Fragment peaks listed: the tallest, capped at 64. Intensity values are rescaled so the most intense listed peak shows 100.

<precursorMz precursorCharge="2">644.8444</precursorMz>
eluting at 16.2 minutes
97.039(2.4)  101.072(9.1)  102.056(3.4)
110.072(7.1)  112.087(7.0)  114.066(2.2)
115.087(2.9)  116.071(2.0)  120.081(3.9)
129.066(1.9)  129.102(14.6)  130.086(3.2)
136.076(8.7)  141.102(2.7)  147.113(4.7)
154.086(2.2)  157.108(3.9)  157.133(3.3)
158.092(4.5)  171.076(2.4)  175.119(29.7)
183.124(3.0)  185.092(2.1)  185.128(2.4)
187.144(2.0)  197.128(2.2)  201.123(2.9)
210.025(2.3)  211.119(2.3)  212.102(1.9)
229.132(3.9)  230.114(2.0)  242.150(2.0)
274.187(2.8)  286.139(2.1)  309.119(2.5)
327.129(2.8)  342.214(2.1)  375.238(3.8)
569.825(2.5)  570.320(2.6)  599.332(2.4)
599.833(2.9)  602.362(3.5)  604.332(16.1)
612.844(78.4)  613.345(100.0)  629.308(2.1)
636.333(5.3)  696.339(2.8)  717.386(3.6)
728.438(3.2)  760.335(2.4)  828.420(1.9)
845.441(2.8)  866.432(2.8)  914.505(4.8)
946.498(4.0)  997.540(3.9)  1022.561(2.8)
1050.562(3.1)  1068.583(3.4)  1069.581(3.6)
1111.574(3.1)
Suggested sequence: RAM(ox)GEQAVALAR (probable, 90%)
Modifications: oxidation on M3 | Calculated mass: 1287.6718 Da | Explained intensity: 64% | Backbone bonds with an ion: 4 of 11 | Measured neutral mass: 1287.674 Da
Fragment annotation: 175.12 y1, 728.44 y7, 914.51 y9, 760.34 b7, 157.11 y1-18, 158.09 y1-17, 229.13 y2-17, 342.21 y3-17, 997.54 y10-64, 1068.58 y11-64, 211.12 b2-17, 696.34 b7-64, 1050.56 b11-64, 612.84 parent-64^2+, 636.33 parent-17^2+, 101.07 immonium Q, 102.06 immonium E, 112.09 immonium R-17, 613.35 parent-64^2+ iso1, 1069.58 y11-64 iso1

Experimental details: The origin of the sample is Homo sapiens. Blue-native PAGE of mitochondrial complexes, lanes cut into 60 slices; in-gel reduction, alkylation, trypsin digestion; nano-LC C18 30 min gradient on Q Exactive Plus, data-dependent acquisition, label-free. Sample conditions: run type: fraction series; strain: 143B osteosarcoma-derived cybrid; genotype: lacking mitochondrial MT-CO2 (Cox2); extract: blue-native gel slice, in-gel tryptic digest; fraction: 36. Protease used: trypsin. These are HCD spectra.